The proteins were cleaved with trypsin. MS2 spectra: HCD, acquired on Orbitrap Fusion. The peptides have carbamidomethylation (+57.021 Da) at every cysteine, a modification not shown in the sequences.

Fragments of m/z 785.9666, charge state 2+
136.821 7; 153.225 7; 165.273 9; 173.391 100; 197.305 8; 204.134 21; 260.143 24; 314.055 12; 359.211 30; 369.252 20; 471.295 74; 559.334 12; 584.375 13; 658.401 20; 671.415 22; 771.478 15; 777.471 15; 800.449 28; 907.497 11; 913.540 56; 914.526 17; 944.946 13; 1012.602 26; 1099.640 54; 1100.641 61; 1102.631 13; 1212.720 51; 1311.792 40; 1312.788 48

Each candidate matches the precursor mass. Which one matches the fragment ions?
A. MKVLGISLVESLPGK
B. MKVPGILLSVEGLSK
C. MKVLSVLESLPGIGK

Answer: C
In terms of matched b and y ions, the counts are 7 for A, 4 for B and 16 for C.

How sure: 99%
Fragment assignments: 471.295 is y5, 1100.641 is b10, 913.540 is y9, 1099.640 is y11, 1212.720 is y12, 1312.788 is y13 13C, 1311.792 is y13, 359.211 is b3, 800.449 is y8, 1012.602 is y10, 260.143 is b2, 671.415 is y7, 204.134 is y2, 658.401 is b6, 771.478 is b7, 584.375 is y6, 559.334 is b5